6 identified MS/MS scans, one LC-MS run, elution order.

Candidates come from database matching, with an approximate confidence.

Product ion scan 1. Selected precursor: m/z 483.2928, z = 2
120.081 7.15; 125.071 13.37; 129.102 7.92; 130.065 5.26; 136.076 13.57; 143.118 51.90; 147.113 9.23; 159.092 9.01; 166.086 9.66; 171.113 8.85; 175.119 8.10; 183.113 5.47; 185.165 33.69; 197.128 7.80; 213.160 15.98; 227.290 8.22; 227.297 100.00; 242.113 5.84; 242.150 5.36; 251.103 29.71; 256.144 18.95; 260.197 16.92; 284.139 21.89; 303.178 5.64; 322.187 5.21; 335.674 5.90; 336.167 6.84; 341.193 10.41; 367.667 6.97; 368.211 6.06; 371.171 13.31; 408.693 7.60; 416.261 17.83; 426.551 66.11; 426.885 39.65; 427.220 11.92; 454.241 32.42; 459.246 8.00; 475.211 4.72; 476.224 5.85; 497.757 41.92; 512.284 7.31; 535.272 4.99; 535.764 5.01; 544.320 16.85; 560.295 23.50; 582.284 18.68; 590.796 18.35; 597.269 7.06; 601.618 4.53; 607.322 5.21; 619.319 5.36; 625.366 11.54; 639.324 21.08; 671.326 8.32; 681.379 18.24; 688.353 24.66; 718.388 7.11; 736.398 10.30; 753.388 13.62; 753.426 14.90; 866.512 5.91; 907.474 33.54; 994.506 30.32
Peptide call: VLQLHDLK (very likely, 90%)
Mass error: +0.5 ppm | Organism: Homo sapiens | Residues the ladder does not order: H5-D6
Fragment matches:
120.081 7.15 "?"; 125.071 13.37 "?"; 129.102 7.92 "y1-H2O"; 130.065 5.26 "?"; 136.076 13.57 "?"; 143.118 51.90 "?"; 147.113 9.23 "y1"; 159.092 9.01 "?"; 166.086 9.66 "?"; 171.113 8.85 "?"; 175.119 8.10 "?"; 183.113 5.47 "?"; 185.165 33.69 "a2"; 197.128 7.80 "?"; 213.160 15.98 "b2"; 227.290 8.22 "?"; 227.297 100.00 "?"; 242.113 5.84 "?"; 242.150 5.36 "?"; 251.103 29.71 "?"; 256.144 18.95 "?"; 260.197 16.92 "y2"; 284.139 21.89 "?"; 303.178 5.64 "?"; 322.187 5.21 "?"; 335.674 5.90 "?"; 336.167 6.84 "?"; 341.193 10.41 "?"; 367.667 6.97 "?"; 368.211 6.06 "y6-H2O(2+)"; 371.171 13.31 "?"; 408.693 7.60 "?"; 416.261 17.83 "?"; 426.551 66.11 "?"; 426.885 39.65 "?"; 427.220 11.92 "?"; 454.241 32.42 "?"; 459.246 8.00 "?"; 475.211 4.72 "?"; 476.224 5.85 "?"; 497.757 41.92 "?"; 512.284 7.31 "y4"; 535.272 4.99 "?"; 535.764 5.01 "?"; 544.320 16.85 "?"; 560.295 23.50 "?"; 582.284 18.68 "?"; 590.796 18.35 "?"; 597.269 7.06 "?"; 601.618 4.53 "?"; 607.322 5.21 "?"; 619.319 5.36 "?"; 625.366 11.54 "y5"; 639.324 21.08 "?"; 671.326 8.32 "?"; 681.379 18.24 "?"; 688.353 24.66 "?"; 718.388 7.11 "?"; 736.398 10.30 "y6-NH3"; 753.388 13.62 "?"; 753.426 14.90 "y6"; 866.512 5.91 "y7"; 907.474 33.54 "?"; 994.506 30.32 "?"

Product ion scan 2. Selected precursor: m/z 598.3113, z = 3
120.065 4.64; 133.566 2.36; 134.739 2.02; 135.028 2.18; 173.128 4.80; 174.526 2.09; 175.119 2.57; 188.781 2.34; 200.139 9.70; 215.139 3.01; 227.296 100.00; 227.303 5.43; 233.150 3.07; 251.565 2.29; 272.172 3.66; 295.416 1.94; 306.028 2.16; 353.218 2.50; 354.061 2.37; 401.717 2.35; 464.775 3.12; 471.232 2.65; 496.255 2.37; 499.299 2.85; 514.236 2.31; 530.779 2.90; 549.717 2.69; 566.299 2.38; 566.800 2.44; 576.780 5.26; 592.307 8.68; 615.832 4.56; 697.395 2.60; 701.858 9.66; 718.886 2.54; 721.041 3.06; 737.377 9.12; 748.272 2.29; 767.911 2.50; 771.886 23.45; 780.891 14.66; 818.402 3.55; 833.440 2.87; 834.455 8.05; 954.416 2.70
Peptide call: GRVSVPTHPEAVGDASLT (near certain, 99%)
Mass error: +0.3 ppm | Organism: Homo sapiens | Residues the ladder does not order: G1-V5, P6-T7, P9-E10, G13-D14
Fragment matches:
120.065 4.64 "y1"; 133.566 2.36 "?"; 134.739 2.02 "?"; 135.028 2.18 "?"; 173.128 4.80 "?"; 174.526 2.09 "?"; 175.119 2.57 "?"; 188.781 2.34 "?"; 200.139 9.70 "?"; 215.139 3.01 "y2-H2O"; 227.296 100.00 "?"; 227.303 5.43 "?"; 233.150 3.07 "y2"; 251.565 2.29 "?"; 272.172 3.66 "?"; 295.416 1.94 "?"; 306.028 2.16 "?"; 353.218 2.50 "?"; 354.061 2.37 "?"; 401.717 2.35 "?"; 464.775 3.12 "?"; 471.232 2.65 "?"; 496.255 2.37 "?"; 499.299 2.85 "b5"; 514.236 2.31 "?"; 530.779 2.90 "b10(2+)"; 549.717 2.69 "?"; 566.299 2.38 "b11(2+)"; 566.800 2.44 "b11(2+) iso1"; 576.780 5.26 "?"; 592.307 8.68 "p-H2O(3+)"; 615.832 4.56 "b12(2+)"; 697.395 2.60 "b7"; 701.858 9.66 "b14(2+)"; 718.886 2.54 "?"; 721.041 3.06 "?"; 737.377 9.12 "b15(2+)"; 748.272 2.29 "?"; 767.911 2.50 "?"; 771.886 23.45 "b16-H2O(2+)"; 780.891 14.66 "b16(2+)"; 818.402 3.55 "?"; 833.440 2.87 "?"; 834.455 8.05 "b8"; 954.416 2.70 "?"

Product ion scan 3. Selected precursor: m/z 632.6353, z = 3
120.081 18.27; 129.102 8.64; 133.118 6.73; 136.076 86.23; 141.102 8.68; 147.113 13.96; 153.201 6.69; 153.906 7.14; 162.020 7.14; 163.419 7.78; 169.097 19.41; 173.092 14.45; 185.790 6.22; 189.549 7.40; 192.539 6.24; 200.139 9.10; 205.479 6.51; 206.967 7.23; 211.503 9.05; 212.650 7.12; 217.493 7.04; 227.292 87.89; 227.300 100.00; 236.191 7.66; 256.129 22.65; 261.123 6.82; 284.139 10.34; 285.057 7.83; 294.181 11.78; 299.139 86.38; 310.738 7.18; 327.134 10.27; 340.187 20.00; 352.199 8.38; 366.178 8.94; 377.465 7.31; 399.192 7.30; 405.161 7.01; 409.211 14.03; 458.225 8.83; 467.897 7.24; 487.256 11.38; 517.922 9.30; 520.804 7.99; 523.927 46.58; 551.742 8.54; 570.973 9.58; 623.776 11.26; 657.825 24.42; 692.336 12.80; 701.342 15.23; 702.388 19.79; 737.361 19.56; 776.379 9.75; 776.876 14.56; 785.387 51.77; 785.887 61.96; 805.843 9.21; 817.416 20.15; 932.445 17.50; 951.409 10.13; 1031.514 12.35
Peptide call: YYPASPWVDN[+0.9840]SRTPNK (very likely, 90%); alternatively YYPASPWVDNSRTPN[+0.9840]K (long shot, 5%)
The fragments leave the site open.
Mass error: -0.5 ppm | Organism: Homo sapiens | Residues the ladder does not order: P3-A4, P6-W7, S11-N15
Fragment matches, assuming the first:
120.081 18.27 "?"; 129.102 8.64 "y1-H2O"; 133.118 6.73 "?"; 136.076 86.23 "Imm-Y"; 141.102 8.68 "?"; 147.113 13.96 "y1"; 153.201 6.69 "?"; 153.906 7.14 "?"; 162.020 7.14 "?"; 163.419 7.78 "?"; 169.097 19.41 "?"; 173.092 14.45 "?"; 185.790 6.22 "?"; 189.549 7.40 "?"; 192.539 6.24 "?"; 200.139 9.10 "?"; 205.479 6.51 "?"; 206.967 7.23 "?"; 211.503 9.05 "?"; 212.650 7.12 "?"; 217.493 7.04 "?"; 227.292 87.89 "?"; 227.300 100.00 "?"; 236.191 7.66 "?"; 256.129 22.65 "PAS internal"; 261.123 6.82 "?"; 284.139 10.34 "?"; 285.057 7.83 "?"; 294.181 11.78 "?"; 299.139 86.38 "a2"; 310.738 7.18 "?"; 327.134 10.27 "b2"; 340.187 20.00 "?"; 352.199 8.38 "?"; 366.178 8.94 "?"; 377.465 7.31 "?"; 399.192 7.30 "?"; 405.161 7.01 "?"; 409.211 14.03 "y7(2+)"; 458.225 8.83 "?"; 467.897 7.24 "?"; 487.256 11.38 "?"; 517.922 9.30 "?"; 520.804 7.99 "?"; 523.927 46.58 "y14(3+)"; 551.742 8.54 "?"; 570.973 9.58 "?"; 623.776 11.26 "?"; 657.825 24.42 "y11(2+)"; 692.336 12.80 "y12-H2O(2+)"; 701.342 15.23 "y12(2+)"; 702.388 19.79 "y6"; 737.361 19.56 "?"; 776.379 9.75 "y14-H2O(2+)"; 776.876 14.56 "y14-NH3(2+)"; 785.387 51.77 "y14(2+)"; 785.887 61.96 "y14(2+) iso1"; 805.843 9.21 "?"; 817.416 20.15 "y7"; 932.445 17.50 "y8"; 951.409 10.13 "?"; 1031.514 12.35 "y9"

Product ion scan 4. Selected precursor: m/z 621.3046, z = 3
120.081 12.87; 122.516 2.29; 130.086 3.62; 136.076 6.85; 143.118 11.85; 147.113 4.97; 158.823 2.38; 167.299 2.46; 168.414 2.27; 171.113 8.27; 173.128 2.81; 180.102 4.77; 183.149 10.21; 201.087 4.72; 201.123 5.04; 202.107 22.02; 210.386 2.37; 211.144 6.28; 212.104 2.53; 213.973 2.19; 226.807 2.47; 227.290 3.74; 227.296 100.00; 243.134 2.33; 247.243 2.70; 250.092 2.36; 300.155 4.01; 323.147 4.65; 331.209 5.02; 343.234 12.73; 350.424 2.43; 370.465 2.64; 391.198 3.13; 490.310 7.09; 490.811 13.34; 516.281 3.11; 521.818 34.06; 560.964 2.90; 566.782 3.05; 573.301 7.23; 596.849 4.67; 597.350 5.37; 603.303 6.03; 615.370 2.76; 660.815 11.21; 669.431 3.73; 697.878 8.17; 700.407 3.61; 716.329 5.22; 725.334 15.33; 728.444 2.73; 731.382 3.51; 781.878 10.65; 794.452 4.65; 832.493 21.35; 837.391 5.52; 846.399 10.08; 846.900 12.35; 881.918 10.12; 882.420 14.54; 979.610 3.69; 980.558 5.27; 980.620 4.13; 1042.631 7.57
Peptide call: VAELEN[+0.9840]SEFRAFSSFK (very likely, 90%)
Mass error: +1.4 ppm | Organism: Homo sapiens | Residues the ladder does not order: S7-F15
Fragment matches:
120.081 12.87 "Imm-F"; 122.516 2.29 "?"; 130.086 3.62 "y1-NH3"; 136.076 6.85 "?"; 143.118 11.85 "a2"; 147.113 4.97 "y1"; 158.823 2.38 "?"; 167.299 2.46 "?"; 168.414 2.27 "?"; 171.113 8.27 "b2"; 173.128 2.81 "?"; 180.102 4.77 "?"; 183.149 10.21 "?"; 201.087 4.72 "?"; 201.123 5.04 "?"; 202.107 22.02 "?"; 210.386 2.37 "?"; 211.144 6.28 "?"; 212.104 2.53 "?"; 213.973 2.19 "?"; 226.807 2.47 "?"; 227.290 3.74 "?"; 227.296 100.00 "?"; 243.134 2.33 "?"; 247.243 2.70 "?"; 250.092 2.36 "?"; 300.155 4.01 "b3"; 323.147 4.65 "?"; 331.209 5.02 "?"; 343.234 12.73 "?"; 350.424 2.43 "?"; 370.465 2.64 "?"; 391.198 3.13 "?"; 490.310 7.09 "?"; 490.811 13.34 "?"; 516.281 3.11 "?"; 521.818 34.06 "?"; 560.964 2.90 "?"; 566.782 3.05 "?"; 573.301 7.23 "?"; 596.849 4.67 "?"; 597.350 5.37 "?"; 603.303 6.03 "y10(2+)"; 615.370 2.76 "?"; 660.815 11.21 "y11(2+)"; 669.431 3.73 "?"; 697.878 8.17 "?"; 700.407 3.61 "?"; 716.329 5.22 "y12-H2O(2+)"; 725.334 15.33 "y12(2+)"; 728.444 2.73 "?"; 731.382 3.51 "?"; 781.878 10.65 "y13(2+)"; 794.452 4.65 "?"; 832.493 21.35 "?"; 837.391 5.52 "y14-H2O(2+)"; 846.399 10.08 "y14(2+)"; 846.900 12.35 "y14(2+) iso1"; 881.918 10.12 "y15(2+)"; 882.420 14.54 "y15(2+) iso1"; 979.610 3.69 "?"; 980.558 5.27 "?"; 980.620 4.13 "?"; 1042.631 7.57 "?"

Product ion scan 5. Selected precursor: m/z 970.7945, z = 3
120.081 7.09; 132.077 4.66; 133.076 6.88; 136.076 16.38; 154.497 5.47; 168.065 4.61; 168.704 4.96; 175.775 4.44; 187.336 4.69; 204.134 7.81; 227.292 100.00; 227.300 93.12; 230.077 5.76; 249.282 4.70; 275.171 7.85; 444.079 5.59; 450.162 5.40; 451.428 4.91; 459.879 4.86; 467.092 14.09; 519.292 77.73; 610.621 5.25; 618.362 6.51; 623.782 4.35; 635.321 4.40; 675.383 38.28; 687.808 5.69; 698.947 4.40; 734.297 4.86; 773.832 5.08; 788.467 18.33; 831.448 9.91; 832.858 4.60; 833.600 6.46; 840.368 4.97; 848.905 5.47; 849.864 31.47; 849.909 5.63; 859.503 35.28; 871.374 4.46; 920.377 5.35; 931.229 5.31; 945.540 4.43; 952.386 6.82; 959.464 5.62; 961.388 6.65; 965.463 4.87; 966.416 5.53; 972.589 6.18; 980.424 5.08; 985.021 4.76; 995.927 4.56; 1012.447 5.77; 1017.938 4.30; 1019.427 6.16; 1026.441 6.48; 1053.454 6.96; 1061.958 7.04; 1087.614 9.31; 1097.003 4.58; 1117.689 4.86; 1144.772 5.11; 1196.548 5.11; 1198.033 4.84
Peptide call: FGSAM[+31.9898]AHLGDLNQDGYNDIAIGVPFAGK (very likely, 85%)
Mass error: -1.3 ppm | Organism: Homo sapiens | Residues the ladder does not order: F1-H7, L8-D10, L11-N12, D14-G15, Y16-N17, P24-F25, G27-K28
Fragment matches:
120.081 7.09 "Imm-F"; 132.077 4.66 "?"; 133.076 6.88 "?"; 136.076 16.38 "Imm-Y"; 154.497 5.47 "?"; 168.065 4.61 "?"; 168.704 4.96 "?"; 175.775 4.44 "?"; 187.336 4.69 "?"; 204.134 7.81 "y2"; 227.292 100.00 "?"; 227.300 93.12 "?"; 230.077 5.76 "ND internal"; 249.282 4.70 "?"; 275.171 7.85 "y3"; 444.079 5.59 "?"; 450.162 5.40 "DGYN internal"; 451.428 4.91 "?"; 459.879 4.86 "?"; 467.092 14.09 "?"; 519.292 77.73 "y5"; 610.621 5.25 "?"; 618.362 6.51 "y6"; 623.782 4.35 "b12(2+)"; 635.321 4.40 "?"; 675.383 38.28 "y7"; 687.808 5.69 "b13(2+)"; 698.947 4.40 "?"; 734.297 4.86 "b7"; 773.832 5.08 "b15(2+)"; 788.467 18.33 "y8"; 831.448 9.91 "?"; 832.858 4.60 "?"; 833.600 6.46 "?"; 840.368 4.97 "?"; 848.905 5.47 "?"; 849.864 31.47 "?"; 849.909 5.63 "?"; 859.503 35.28 "y9"; 871.374 4.46 "?"; 920.377 5.35 "?"; 931.229 5.31 "?"; 945.540 4.43 "?"; 952.386 6.82 "?"; 959.464 5.62 "?"; 961.388 6.65 "b18-NH3(2+)"; 965.463 4.87 "?"; 966.416 5.53 "?"; 972.589 6.18 "y10"; 980.424 5.08 "?"; 985.021 4.76 "?"; 995.927 4.56 "?"; 1012.447 5.77 "?"; 1017.938 4.30 "b19-NH3(2+)"; 1019.427 6.16 "b10"; 1026.441 6.48 "b19(2+)"; 1053.454 6.96 "b20-NH3(2+)"; 1061.958 7.04 "b20(2+)"; 1087.614 9.31 "y11"; 1097.003 4.58 "?"; 1117.689 4.86 "?"; 1144.772 5.11 "?"; 1196.548 5.11 "b23(2+)"; 1198.033 4.84 "?"

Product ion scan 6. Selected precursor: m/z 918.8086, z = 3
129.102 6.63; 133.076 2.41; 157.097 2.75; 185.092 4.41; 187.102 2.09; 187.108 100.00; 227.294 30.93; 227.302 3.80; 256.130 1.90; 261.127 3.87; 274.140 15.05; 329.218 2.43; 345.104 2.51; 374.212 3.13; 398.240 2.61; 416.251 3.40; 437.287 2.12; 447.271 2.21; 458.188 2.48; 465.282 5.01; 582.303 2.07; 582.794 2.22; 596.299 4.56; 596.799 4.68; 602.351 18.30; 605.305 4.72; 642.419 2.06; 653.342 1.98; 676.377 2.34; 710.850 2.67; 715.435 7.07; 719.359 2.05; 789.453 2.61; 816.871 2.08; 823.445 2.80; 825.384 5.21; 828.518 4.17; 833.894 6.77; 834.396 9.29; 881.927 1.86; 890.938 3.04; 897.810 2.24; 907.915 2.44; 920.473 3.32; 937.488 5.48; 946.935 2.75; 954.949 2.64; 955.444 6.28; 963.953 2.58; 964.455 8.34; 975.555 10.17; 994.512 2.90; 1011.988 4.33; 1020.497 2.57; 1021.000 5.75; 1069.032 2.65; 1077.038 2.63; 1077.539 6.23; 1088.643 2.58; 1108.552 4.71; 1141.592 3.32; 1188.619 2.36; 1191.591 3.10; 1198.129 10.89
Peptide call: IITHPNFNGNTLDNDIM[+15.9949]LIKLSSPA (near certain, 99%)
Mass error: -0.7 ppm | Organism: Sus scrofa | Residues the ladder does not order: I1-H4, P5-N6, L12-D13, N14-D15, K20-S22, P24-A25
Fragment matches:
129.102 6.63 "?"; 133.076 2.41 "?"; 157.097 2.75 "SP-CO internal"; 185.092 4.41 "SP internal"; 187.102 2.09 "?"; 187.108 100.00 "y2"; 227.294 30.93 "?"; 227.302 3.80 "?"; 256.130 1.90 "y3-H2O"; 261.127 3.87 "IM[+15.9949] internal"; 274.140 15.05 "y3"; 329.218 2.43 "KLS internal"; 345.104 2.51 "DND internal"; 374.212 3.13 "IM[+15.9949]L internal"; 398.240 2.61 "?"; 416.251 3.40 "KLSS internal"; 437.287 2.12 "a4"; 447.271 2.21 "b4-H2O"; 458.188 2.48 "LDND internal"; 465.282 5.01 "b4"; 582.303 2.07 "?"; 582.794 2.22 "?"; 596.299 4.56 "b11-H2O(2+)"; 596.799 4.68 "b11-H2O(2+) iso1"; 602.351 18.30 "y6"; 605.305 4.72 "b11(2+)"; 642.419 2.06 "?"; 653.342 1.98 "?"; 676.377 2.34 "b6"; 710.850 2.67 "b13-NH3(2+)"; 715.435 7.07 "y7"; 719.359 2.05 "b13(2+)"; 789.453 2.61 "?"; 816.871 2.08 "?"; 823.445 2.80 "b7"; 825.384 5.21 "b15-NH3(2+)"; 828.518 4.17 "y8"; 833.894 6.77 "b15(2+)"; 834.396 9.29 "b15(2+) iso1"; 881.927 1.86 "b16-NH3(2+)"; 890.938 3.04 "?"; 897.810 2.24 "?"; 907.915 2.44 "?"; 920.473 3.32 "?"; 937.488 5.48 "b8"; 946.935 2.75 "?"; 954.949 2.64 "b17-H2O(2+)"; 955.444 6.28 "b17-NH3(2+)"; 963.953 2.58 "b17(2+)"; 964.455 8.34 "?"; 975.555 10.17 "y9"; 994.512 2.90 "b9"; 1011.988 4.33 "b18-NH3(2+)"; 1020.497 2.57 "b18(2+)"; 1021.000 5.75 "b18(2+) iso1"; 1069.032 2.65 "?"; 1077.038 2.63 "b19(2+)"; 1077.539 6.23 "b19(2+) iso1"; 1088.643 2.58 "y10"; 1108.552 4.71 "b10"; 1141.592 3.32 "?"; 1188.619 2.36 "b21-H2O(2+)"; 1191.591 3.10 "b11-H2O"; 1198.129 10.89 "?"

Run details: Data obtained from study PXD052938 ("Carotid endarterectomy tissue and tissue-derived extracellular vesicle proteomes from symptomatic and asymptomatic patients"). Source organism: Homo sapiens. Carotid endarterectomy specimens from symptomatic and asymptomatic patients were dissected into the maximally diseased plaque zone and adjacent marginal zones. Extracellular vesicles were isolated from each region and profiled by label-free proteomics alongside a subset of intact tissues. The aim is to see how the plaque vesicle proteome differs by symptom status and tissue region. For digestion, trypsin was used. Instrument = Orbitrap Exploris 480; fragmentation = HCD.